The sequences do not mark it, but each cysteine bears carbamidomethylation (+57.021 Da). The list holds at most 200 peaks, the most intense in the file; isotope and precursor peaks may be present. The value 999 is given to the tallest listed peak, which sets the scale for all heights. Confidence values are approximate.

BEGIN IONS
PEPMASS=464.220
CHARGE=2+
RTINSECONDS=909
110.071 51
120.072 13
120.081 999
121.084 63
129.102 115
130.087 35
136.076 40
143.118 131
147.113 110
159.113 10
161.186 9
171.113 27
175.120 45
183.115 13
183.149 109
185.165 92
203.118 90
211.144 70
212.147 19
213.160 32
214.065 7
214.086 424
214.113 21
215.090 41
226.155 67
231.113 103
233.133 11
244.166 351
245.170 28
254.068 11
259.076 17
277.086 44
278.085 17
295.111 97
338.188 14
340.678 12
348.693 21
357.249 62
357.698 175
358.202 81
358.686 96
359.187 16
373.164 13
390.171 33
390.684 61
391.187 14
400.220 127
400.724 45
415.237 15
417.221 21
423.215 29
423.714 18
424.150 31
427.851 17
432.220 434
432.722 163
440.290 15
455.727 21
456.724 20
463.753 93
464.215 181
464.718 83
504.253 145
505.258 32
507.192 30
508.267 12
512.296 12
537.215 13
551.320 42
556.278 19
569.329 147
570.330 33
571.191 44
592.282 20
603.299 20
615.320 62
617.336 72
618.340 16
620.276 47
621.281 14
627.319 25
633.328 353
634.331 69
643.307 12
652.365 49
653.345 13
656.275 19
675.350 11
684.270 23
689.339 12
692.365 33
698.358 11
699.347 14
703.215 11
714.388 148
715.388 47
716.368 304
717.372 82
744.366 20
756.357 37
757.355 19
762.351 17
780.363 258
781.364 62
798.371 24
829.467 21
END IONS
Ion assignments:
147.113  y1
244.166  y2
357.249  y3
633.328  y5
780.363  y6
390.684  y6++
295.111  b2
424.150  b3
571.191  b4
684.270  b5
129.102  y1-H2O
130.087  y1-NH3
226.155  y2-H2O
569.329  y5-CH4SO
615.320  y5-H2O
716.368  y6-CH4SO
762.351  y6-H2O
358.686  y6-CH4SO++
231.113  b2-CH4SO
507.192  b4-CH4SO
620.276  b5-CH4SO
656.275  a5
432.220  p-CH4SO++
390.171  int(EM(+15.99)L)
120.081  imm. F
121.084  imm. F 13C
245.170  y2 13C
359.187  y6-CH4SO++ 13C
391.187  y6++ 13C
432.722  p-CH4SO++ 13C
570.330  y5-CH4SO 13C
621.281  b5-CH4SO 13C
634.331  y5 13C
717.372  y6-CH4SO 13C
781.364  y6 13C
Match: FM(+15.99)EM(+15.99)LPK (confidence 99%)
Modified residues: oxidation on M2 and oxidation on M4
Chemical formula: C41H66N8O12S2
Intensity explained: 58%
Bond coverage: 6 of 6
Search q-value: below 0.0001
Precursor neutral mass: 926.425 Da
Order not shown by the fragments: none
Apparently also in the isolation window: LVPLSGGQR/2 at m/z 463.77, with y1 175.120, b2 213.160, y4 417.221, y5 504.253, y6 617.336, y7 714.388

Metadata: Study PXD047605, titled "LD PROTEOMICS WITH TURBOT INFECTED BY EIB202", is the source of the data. Organism of origin: Scophthalmus maximus. Liver homogenised in sucrose buffer, lipid droplets purified by ultracentrifugation and washing, proteins extracted; 4D label-free LC-MS/MS on Q Exactive HF. Experimental condition: material: liver lipid droplets; time: 48 hours post-injection; treatment: PBS injection (control). Proteolysis was carried out with trypsin. Run on Q Exactive HF, fragmented with HCD.